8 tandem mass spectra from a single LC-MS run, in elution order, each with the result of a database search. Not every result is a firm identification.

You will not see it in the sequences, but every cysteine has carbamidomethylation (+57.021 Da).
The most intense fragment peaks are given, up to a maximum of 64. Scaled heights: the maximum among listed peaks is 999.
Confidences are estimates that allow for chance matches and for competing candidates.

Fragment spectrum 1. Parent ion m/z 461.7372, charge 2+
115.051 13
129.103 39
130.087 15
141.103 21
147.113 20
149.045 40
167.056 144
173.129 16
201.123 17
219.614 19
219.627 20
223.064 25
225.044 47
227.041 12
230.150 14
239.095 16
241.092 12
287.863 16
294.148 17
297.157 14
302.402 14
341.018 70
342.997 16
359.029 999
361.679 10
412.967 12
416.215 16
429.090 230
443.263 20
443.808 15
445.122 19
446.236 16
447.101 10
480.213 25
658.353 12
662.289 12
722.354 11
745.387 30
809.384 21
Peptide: LSK(gg)GEM(ox)K - 90%
Mods: a diglycine remnant of ubiquitin on K3 and oxidation on M6
Formula: C37H67N11O14S
Bonds covered: 5 of 6
Precursor neutral mass: 921.460 Da
Assigned peaks:
115.051 13 unassigned
129.103 39 y1-18
130.087 15 y1-17
141.103 21 unassigned
147.113 20 y1
149.045 40 unassigned
167.056 144 unassigned
173.129 16 a2
201.123 17 b2
219.614 19 unassigned
219.627 20 unassigned
223.064 25 unassigned
225.044 47 unassigned
227.041 12 unassigned
230.150 14 y2-64
239.095 16 unassigned
241.092 12 unassigned
287.863 16 unassigned
294.148 17 y2
297.157 14 unassigned
302.402 14 unassigned
341.018 70 unassigned
342.997 16 unassigned
359.029 999 unassigned
361.679 10 y5^2+
412.967 12 unassigned
416.215 16 y4-64
429.090 230 unassigned
443.263 20 b3
443.808 15 unassigned
445.122 19 unassigned
446.236 16 unassigned
447.101 10 unassigned
480.213 25 y4
658.353 12 y5-64
662.289 12 unassigned
722.354 11 y5
745.387 30 y6-64
809.384 21 y6

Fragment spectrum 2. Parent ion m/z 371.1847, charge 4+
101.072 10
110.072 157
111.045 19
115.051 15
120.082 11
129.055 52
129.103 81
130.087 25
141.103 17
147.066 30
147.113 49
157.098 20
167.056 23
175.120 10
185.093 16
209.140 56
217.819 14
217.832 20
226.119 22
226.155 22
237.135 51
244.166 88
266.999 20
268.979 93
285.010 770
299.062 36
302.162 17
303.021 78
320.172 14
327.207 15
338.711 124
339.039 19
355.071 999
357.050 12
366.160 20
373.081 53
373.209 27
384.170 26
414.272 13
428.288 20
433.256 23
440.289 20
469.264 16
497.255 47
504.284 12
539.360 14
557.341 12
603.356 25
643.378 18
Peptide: DGVNCLAK(gg)HPEK - 55%; else something else - 45%
Precursor neutral mass: 1480.710 Da
Assigned peaks:
101.072 10 unassigned
110.072 157 H immonium
111.045 19 unassigned
115.051 15 unassigned
120.082 11 unassigned
129.055 52 unassigned
129.103 81 y1-18
130.087 25 y1-17
141.103 17 unassigned
147.066 30 unassigned
147.113 49 y1
157.098 20 unassigned
167.056 23 unassigned
175.120 10 unassigned
185.093 16 unassigned
209.140 56 unassigned
217.819 14 unassigned
217.832 20 unassigned
226.119 22 unassigned
226.155 22 unassigned
237.135 51 unassigned
244.166 88 unassigned
266.999 20 unassigned
268.979 93 unassigned
285.010 770 unassigned
299.062 36 unassigned
302.162 17 unassigned
303.021 78 unassigned
320.172 14 unassigned
327.207 15 unassigned
338.711 124 unassigned
339.039 19 unassigned
355.071 999 unassigned
357.050 12 unassigned
366.160 20 unassigned
373.081 53 unassigned
373.209 27 y3
384.170 26 unassigned
414.272 13 unassigned
428.288 20 unassigned
433.256 23 unassigned
440.289 20 unassigned
469.264 16 unassigned
497.255 47 unassigned
504.284 12 unassigned
539.360 14 unassigned
557.341 12 unassigned
603.356 25 unassigned
643.378 18 unassigned

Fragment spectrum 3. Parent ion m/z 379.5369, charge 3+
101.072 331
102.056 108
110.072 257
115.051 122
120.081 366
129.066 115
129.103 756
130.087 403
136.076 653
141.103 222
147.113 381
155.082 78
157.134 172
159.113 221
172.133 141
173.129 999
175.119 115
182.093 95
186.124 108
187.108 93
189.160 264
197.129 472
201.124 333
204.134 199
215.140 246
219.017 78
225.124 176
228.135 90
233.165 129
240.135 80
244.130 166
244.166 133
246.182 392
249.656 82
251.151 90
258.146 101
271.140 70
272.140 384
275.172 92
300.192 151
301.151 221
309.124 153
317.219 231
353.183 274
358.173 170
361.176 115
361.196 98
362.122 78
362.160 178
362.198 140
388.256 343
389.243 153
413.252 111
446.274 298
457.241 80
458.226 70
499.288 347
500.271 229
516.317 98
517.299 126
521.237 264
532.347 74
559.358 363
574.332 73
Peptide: NLTQYEQLK - 98%
Mods: none
Formula: C50H81N13O17
Bonds covered: 5 of 8
Precursor neutral mass: 1135.589 Da
Assigned peaks:
101.072 331 Q immonium
102.056 108 E immonium
110.072 257 unassigned
115.051 122 unassigned
120.081 366 unassigned
129.066 115 unassigned
129.103 756 y1-18
130.087 403 y1-17
136.076 653 Y immonium
141.103 222 unassigned
147.113 381 y1
155.082 78 unassigned
157.134 172 unassigned
159.113 221 unassigned
172.133 141 unassigned
173.129 999 unassigned
175.119 115 unassigned
182.093 95 unassigned
186.124 108 unassigned
187.108 93 unassigned
189.160 264 unassigned
197.129 472 unassigned
201.124 333 unassigned
204.134 199 unassigned
215.140 246 unassigned
219.017 78 unassigned
225.124 176 unassigned
228.135 90 b2
233.165 129 unassigned
240.135 80 unassigned
244.130 166 unassigned
244.166 133 unassigned
246.182 392 unassigned
249.656 82 unassigned
251.151 90 unassigned
258.146 101 unassigned
271.140 70 unassigned
272.140 384 unassigned
275.172 92 unassigned
300.192 151 unassigned
301.151 221 unassigned
309.124 153 unassigned
317.219 231 unassigned
353.183 274 unassigned
358.173 170 unassigned
361.176 115 unassigned
361.196 98 unassigned
362.122 78 unassigned
362.160 178 unassigned
362.198 140 unassigned
388.256 343 y3
389.243 153 unassigned
413.252 111 unassigned
446.274 298 unassigned
457.241 80 b4
458.226 70 unassigned
499.288 347 y4-18
500.271 229 y4-17
516.317 98 unassigned
517.299 126 y4
521.237 264 unassigned
532.347 74 unassigned
559.358 363 unassigned
574.332 73 unassigned

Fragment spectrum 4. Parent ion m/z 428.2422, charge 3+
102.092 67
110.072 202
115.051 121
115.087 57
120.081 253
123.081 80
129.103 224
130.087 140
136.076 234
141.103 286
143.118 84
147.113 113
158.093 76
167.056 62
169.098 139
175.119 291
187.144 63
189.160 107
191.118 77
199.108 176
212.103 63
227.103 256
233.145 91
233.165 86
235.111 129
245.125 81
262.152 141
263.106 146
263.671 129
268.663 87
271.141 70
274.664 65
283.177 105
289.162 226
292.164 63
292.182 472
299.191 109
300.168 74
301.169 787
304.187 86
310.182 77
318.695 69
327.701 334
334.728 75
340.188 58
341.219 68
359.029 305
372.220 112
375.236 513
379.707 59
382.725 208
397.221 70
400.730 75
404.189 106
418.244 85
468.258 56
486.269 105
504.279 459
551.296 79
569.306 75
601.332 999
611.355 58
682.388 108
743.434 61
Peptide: APGK(gg)TLPEISR - 99%
Mods: a diglycine remnant of ubiquitin on K4
Formula: C55H95N17O18
Bonds covered: 8 of 10
Precursor neutral mass: 1281.705 Da
Assigned peaks:
102.092 67 unassigned
110.072 202 unassigned
115.051 121 unassigned
115.087 57 unassigned
120.081 253 unassigned
123.081 80 unassigned
129.103 224 unassigned
130.087 140 unassigned
136.076 234 unassigned
141.103 286 a2
143.118 84 unassigned
147.113 113 unassigned
158.093 76 y1-17
167.056 62 unassigned
169.098 139 b2
175.119 291 y1
187.144 63 unassigned
189.160 107 unassigned
191.118 77 unassigned
199.108 176 internal PE-28
212.103 63 unassigned
227.103 256 internal PE
233.145 91 unassigned
233.165 86 unassigned
235.111 129 unassigned
245.125 81 y2-17
262.152 141 y2
263.106 146 unassigned
263.671 129 unassigned
268.663 87 unassigned
271.141 70 unassigned
274.664 65 unassigned
283.177 105 unassigned
289.162 226 unassigned
292.164 63 y5-18^2+
292.182 472 unassigned
299.191 109 unassigned
300.168 74 internal GK(gg)
301.169 787 y5^2+
304.187 86 unassigned
310.182 77 unassigned
318.695 69 unassigned
327.701 334 unassigned
334.728 75 unassigned
340.188 58 internal LPE
341.219 68 unassigned
359.029 305 unassigned
372.220 112 unassigned
375.236 513 y3
379.707 59 unassigned
382.725 208 unassigned
397.221 70 internal PGK(gg)
400.730 75 unassigned
404.189 106 unassigned
418.244 85 unassigned
468.258 56 b4
486.269 105 y4-18
504.279 459 y4
551.296 79 b5-18
569.306 75 b5
601.332 999 y5
611.355 58 internal PGK(gg)TL
682.388 108 b6
743.434 61 unassigned

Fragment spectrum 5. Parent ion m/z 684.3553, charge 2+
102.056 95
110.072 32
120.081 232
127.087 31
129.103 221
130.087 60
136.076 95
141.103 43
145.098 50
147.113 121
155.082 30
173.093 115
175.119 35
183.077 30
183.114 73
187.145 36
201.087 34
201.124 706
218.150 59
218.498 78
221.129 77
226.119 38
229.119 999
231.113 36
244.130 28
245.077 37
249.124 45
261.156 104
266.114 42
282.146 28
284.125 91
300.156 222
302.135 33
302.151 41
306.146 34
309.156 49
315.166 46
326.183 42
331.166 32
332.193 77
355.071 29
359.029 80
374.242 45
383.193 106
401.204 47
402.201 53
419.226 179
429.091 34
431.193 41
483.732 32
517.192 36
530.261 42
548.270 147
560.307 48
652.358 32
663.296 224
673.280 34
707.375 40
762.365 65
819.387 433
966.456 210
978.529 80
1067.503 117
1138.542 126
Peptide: K(gg)M(ox)GTLFGELNK - 90%
Mods: a diglycine remnant of ubiquitin on K1 and oxidation on M2
Formula: C59H98N16O19S
Bonds covered: 6 of 10
Precursor neutral mass: 1366.696 Da
Assigned peaks:
102.056 95 E immonium
110.072 32 unassigned
120.081 232 F immonium
127.087 31 unassigned
129.103 221 y1-18
130.087 60 y1-17
136.076 95 unassigned
141.103 43 unassigned
145.098 50 unassigned
147.113 121 y1
155.082 30 unassigned
173.093 115 unassigned
175.119 35 unassigned
183.077 30 unassigned
183.114 73 unassigned
187.145 36 unassigned
201.087 34 unassigned
201.124 706 unassigned
218.150 59 unassigned
218.498 78 unassigned
221.129 77 unassigned
226.119 38 unassigned
229.119 999 unassigned
231.113 36 unassigned
244.130 28 y2-17
245.077 37 unassigned
249.124 45 unassigned
261.156 104 y2
266.114 42 unassigned
282.146 28 unassigned
284.125 91 unassigned
300.156 222 unassigned
302.135 33 unassigned
302.151 41 unassigned
306.146 34 unassigned
309.156 49 unassigned
315.166 46 unassigned
326.183 42 b2-64
331.166 32 unassigned
332.193 77 unassigned
355.071 29 unassigned
359.029 80 unassigned
374.242 45 y3
383.193 106 unassigned
401.204 47 unassigned
402.201 53 unassigned
419.226 179 unassigned
429.091 34 unassigned
431.193 41 unassigned
483.732 32 unassigned
517.192 36 unassigned
530.261 42 unassigned
548.270 147 unassigned
560.307 48 y5
652.358 32 parent-64^2+
663.296 224 unassigned
673.280 34 unassigned
707.375 40 y6
762.365 65 unassigned
819.387 433 unassigned
966.456 210 unassigned
978.529 80 y9
1067.503 117 unassigned
1138.542 126 unassigned

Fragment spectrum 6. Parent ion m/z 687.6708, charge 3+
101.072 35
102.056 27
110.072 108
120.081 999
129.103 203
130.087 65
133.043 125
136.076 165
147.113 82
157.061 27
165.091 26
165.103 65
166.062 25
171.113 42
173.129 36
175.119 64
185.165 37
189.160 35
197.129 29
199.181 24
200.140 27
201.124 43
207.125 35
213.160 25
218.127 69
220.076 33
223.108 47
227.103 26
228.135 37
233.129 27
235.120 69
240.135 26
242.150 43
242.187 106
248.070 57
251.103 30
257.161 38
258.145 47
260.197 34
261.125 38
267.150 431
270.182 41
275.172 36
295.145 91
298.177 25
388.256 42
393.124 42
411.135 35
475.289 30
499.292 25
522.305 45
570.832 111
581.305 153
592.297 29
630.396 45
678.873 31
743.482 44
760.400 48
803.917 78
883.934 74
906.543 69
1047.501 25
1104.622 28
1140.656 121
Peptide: FFCSYSEPHYIK(gg)LQK - 99%
Mods: a diglycine remnant of ubiquitin on K12
Formula: C96H137N23O26S
Bonds covered: 12 of 14
Precursor neutral mass: 2059.991 Da
Assigned peaks:
101.072 35 Q immonium
102.056 27 E immonium
110.072 108 H immonium
120.081 999 F immonium
129.103 203 y1-18
130.087 65 y1-17
133.043 125 C(cam) immonium
136.076 165 Y immonium
147.113 82 y1
157.061 27 unassigned
165.091 26 unassigned
165.103 65 unassigned
166.062 25 unassigned
171.113 42 unassigned
173.129 36 unassigned
175.119 64 unassigned
185.165 37 unassigned
189.160 35 unassigned
197.129 29 unassigned
199.181 24 unassigned
200.140 27 unassigned
201.124 43 unassigned
207.125 35 internal PH-28
213.160 25 unassigned
218.127 69 unassigned
220.076 33 internal CS-28
223.108 47 internal SY-28
227.103 26 internal EP
228.135 37 unassigned
233.129 27 unassigned
235.120 69 internal PH
240.135 26 unassigned
242.150 43 internal LQ
242.187 106 unassigned
248.070 57 internal CS
251.103 30 internal SY
257.161 38 y2-18
258.145 47 y2-17
260.197 34 unassigned
261.125 38 unassigned
267.150 431 a2
270.182 41 unassigned
275.172 36 y2
295.145 91 b2
298.177 25 unassigned
388.256 42 y3
393.124 42 internal CSY-18
411.135 35 internal CSY
475.289 30 unassigned
499.292 25 unassigned
522.305 45 y7^2+
570.832 111 y8^2+
581.305 153 unassigned
592.297 29 unassigned
630.396 45 y4
678.873 31 y10^2+
743.482 44 y5
760.400 48 y11^2+
803.917 78 y12^2+
883.934 74 y13^2+
906.543 69 y6
1047.501 25 unassigned
1104.622 28 unassigned
1140.656 121 y8

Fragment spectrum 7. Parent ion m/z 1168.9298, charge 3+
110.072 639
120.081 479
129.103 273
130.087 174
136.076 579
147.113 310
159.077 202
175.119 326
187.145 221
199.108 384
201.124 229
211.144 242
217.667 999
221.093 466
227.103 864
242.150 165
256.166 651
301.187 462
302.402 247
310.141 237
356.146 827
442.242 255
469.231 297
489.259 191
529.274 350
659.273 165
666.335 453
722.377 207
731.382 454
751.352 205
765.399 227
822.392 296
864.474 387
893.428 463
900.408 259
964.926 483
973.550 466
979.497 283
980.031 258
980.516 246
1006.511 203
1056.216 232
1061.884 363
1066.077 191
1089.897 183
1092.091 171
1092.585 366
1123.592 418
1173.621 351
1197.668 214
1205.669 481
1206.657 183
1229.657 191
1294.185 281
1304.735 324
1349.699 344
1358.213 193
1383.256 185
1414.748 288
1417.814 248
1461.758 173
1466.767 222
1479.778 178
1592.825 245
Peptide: YGTPEELQELVDTAHSM(ox)GIIVLLDVVHSHASK - 99%
Mods: oxidation on M17
Formula: C154H246N40O51S
Bonds covered: 20 of 31
Precursor neutral mass: 3503.768 Da
Assigned peaks:
110.072 639 H immonium
120.081 479 unassigned
129.103 273 y1-18
130.087 174 y1-17
136.076 579 Y immonium
147.113 310 y1
159.077 202 unassigned
175.119 326 unassigned
187.145 221 unassigned
199.108 384 unassigned
201.124 229 unassigned
211.144 242 unassigned
217.667 999 unassigned
221.093 466 b2
227.103 864 unassigned
242.150 165 unassigned
256.166 651 unassigned
301.187 462 unassigned
302.402 247 unassigned
310.141 237 unassigned
356.146 827 internal PEE
442.242 255 y4
469.231 297 internal PEEL
489.259 191 unassigned
529.274 350 y5
659.273 165 b6-18
666.335 453 y6
722.377 207 unassigned
731.382 454 unassigned
751.352 205 unassigned
765.399 227 y7
822.392 296 unassigned
864.474 387 y8
893.428 463 unassigned
900.408 259 b8-18
964.926 483 unassigned
973.550 466 unassigned
979.497 283 y9
980.031 258 y18^2+
980.516 246 unassigned
1006.511 203 unassigned
1056.216 232 unassigned
1061.884 363 y29^3+
1066.077 191 y20^2+
1089.897 183 unassigned
1092.091 171 unassigned
1092.585 366 y10
1123.592 418 y21^2+
1173.621 351 unassigned
1197.668 214 y23-64^2+
1205.669 481 y11
1206.657 183 unassigned
1229.657 191 y23^2+
1294.185 281 y24^2+
1304.735 324 y12
1349.699 344 y25-17^2+
1358.213 193 y25^2+
1383.256 185 unassigned
1414.748 288 y26^2+
1417.814 248 y13
1461.758 173 unassigned
1466.767 222 unassigned
1479.778 178 unassigned
1592.825 245 unassigned

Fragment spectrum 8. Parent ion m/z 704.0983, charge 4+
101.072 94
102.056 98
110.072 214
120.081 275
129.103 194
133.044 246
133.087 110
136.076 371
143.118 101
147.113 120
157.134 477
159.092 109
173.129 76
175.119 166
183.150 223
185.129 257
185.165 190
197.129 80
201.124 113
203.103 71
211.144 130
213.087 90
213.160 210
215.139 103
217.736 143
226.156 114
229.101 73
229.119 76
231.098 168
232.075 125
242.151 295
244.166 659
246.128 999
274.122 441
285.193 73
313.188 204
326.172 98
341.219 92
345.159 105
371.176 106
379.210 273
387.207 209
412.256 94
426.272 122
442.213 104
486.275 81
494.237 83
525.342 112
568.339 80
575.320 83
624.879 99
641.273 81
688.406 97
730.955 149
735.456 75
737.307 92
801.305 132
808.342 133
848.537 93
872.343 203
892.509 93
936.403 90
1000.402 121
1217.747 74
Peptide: ALGAIVYITEIDPICALQACM(ox)DGFR - 99%
Mods: oxidation on M21
Formula: C123H197N31O38S3
Bonds covered: 13 of 24
Precursor neutral mass: 2812.364 Da
Assigned peaks:
101.072 94 Q immonium
102.056 98 E immonium
110.072 214 unassigned
120.081 275 F immonium
129.103 194 unassigned
133.044 246 C(cam) immonium
133.087 110 unassigned
136.076 371 Y immonium
143.118 101 unassigned
147.113 120 unassigned
157.134 477 a2
159.092 109 unassigned
173.129 76 unassigned
175.119 166 y1
183.150 223 unassigned
185.129 257 b2
185.165 190 unassigned
197.129 80 unassigned
201.124 113 unassigned
203.103 71 unassigned
211.144 130 unassigned
213.087 90 unassigned
213.160 210 unassigned
215.139 103 unassigned
217.736 143 unassigned
226.156 114 unassigned
229.101 73 unassigned
229.119 76 unassigned
231.098 168 unassigned
232.075 125 unassigned
242.151 295 b3
244.166 659 unassigned
246.128 999 unassigned
274.122 441 unassigned
285.193 73 a4
313.188 204 b4
326.172 98 internal IDP
341.219 92 internal GAIV
345.159 105 internal ICA
371.176 106 internal PIC
379.210 273 y3
387.207 209 unassigned
412.256 94 unassigned
426.272 122 b5
442.213 104 internal PICA
486.275 81 unassigned
494.237 83 y4
525.342 112 b6
568.339 80 unassigned
575.320 83 unassigned
624.879 99 unassigned
641.273 81 y5
688.406 97 b7
730.955 149 unassigned
735.456 75 unassigned
737.307 92 y6-64
801.305 132 y6
808.342 133 y7-64
848.537 93 unassigned
872.343 203 y7
892.509 93 unassigned
936.403 90 y8-64
1000.402 121 y8
1217.747 74 unassigned

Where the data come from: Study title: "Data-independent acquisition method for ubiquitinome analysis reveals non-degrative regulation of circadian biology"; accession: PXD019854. The sample was taken from Homo sapiens. Conditions of this sample: strain: U2OS; material: cells; treatment: MG132 (proteasome inhibitor); dose: 10 µM; time: 4 h; medium: DMEM with 10% fetal bovine serum; extract: diGly (K-ε-GG) antibody enrichment; fraction: pool P1. Digestion was done with trypsin. The fragmentation method was HCD, and the measurements were made on Q Exactive.